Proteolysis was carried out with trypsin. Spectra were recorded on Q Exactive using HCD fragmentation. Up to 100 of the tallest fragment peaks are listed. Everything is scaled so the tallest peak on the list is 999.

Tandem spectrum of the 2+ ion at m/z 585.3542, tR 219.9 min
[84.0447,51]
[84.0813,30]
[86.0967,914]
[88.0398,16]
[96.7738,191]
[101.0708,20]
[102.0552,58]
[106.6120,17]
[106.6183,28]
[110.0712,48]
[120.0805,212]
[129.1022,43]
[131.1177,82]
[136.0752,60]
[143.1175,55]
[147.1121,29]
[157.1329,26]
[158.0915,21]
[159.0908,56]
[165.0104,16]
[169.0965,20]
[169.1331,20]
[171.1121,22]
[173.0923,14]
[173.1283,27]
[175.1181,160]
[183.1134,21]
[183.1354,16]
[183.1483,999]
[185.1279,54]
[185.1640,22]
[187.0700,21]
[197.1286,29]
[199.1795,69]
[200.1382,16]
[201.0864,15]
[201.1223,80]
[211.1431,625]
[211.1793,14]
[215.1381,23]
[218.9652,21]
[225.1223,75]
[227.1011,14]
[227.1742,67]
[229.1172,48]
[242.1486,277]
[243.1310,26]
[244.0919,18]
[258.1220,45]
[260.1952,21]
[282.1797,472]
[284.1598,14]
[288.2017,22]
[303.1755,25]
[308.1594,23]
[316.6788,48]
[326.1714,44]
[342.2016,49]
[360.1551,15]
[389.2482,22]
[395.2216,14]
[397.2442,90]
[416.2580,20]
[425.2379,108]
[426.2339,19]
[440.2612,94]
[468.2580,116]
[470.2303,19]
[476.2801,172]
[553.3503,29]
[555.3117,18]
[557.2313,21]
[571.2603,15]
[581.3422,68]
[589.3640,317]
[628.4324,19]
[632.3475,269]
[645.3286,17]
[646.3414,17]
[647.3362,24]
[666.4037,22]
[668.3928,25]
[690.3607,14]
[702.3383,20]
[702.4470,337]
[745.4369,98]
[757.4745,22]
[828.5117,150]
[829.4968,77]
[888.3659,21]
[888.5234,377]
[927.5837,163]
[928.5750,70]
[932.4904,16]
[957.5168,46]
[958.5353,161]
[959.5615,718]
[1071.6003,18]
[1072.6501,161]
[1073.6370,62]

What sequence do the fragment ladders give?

The precursor at m/z 585.3542 with charge 2+ has a neutral mass of 1168.694 Da.

Beginning at water plus a proton (19.018), read the y ions from the C-terminus:
y1 175.1181: +156.1003 = R
y2 288.2017: +113.0836 = L/I
y3 389.2482: +101.0465 = T
y4 476.2801: +87.0319 = S
y5 589.3640: +113.0839 = L/I
y6 702.4470: +113.0830 = L/I
y7 888.5234: +186.0764 = W
y8 959.5615: +71.0381 = A
y9 1072.6501: +113.0886 = L/I
From the final y ion to the full peptide (MH+): 97.05 = P

b series | from N-terminus | start H+ (1.007):
b2 211.1431: +210.1358 = a gap (could be L/I + P, in either order)
b3 282.1797: +71.0366 = A
b4 468.2580: +186.0783 = W
b5 581.3422: +113.0842 = L/I

Matched peptide: PLAWLISTLR. Calculated mass: 1168.697 Da. Telling L from I takes more than these masses.

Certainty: confident, 99%
Peak labels:
m/z 86.0967: Imm-L/I
m/z 157.1329: int. LA-CO
m/z 158.0915: y1-NH3
m/z 159.0908: Imm-W
m/z 173.1283: int. IS-CO
m/z 175.1181: y1
m/z 183.1134: int. IS-H2O
m/z 183.1483: a2
m/z 185.1279: int. LA
m/z 197.1286: int. TL-H2O
m/z 199.1795: int. LI-CO
m/z 201.1223: int. IS
m/z 211.1431: b2
m/z 215.1381: int. TL
m/z 227.1742: int. LI
m/z 258.1220: int. AW
m/z 282.1797: b3
m/z 288.2017: y2
m/z 389.2482: y3
m/z 440.2612: a4
m/z 468.2580: b4
m/z 476.2801: y4
m/z 553.3503: a5
m/z 581.3422: b5
m/z 589.3640: y5
m/z 702.4470: y6
m/z 888.5234: y7
m/z 959.5615: y8
m/z 1072.6501: y9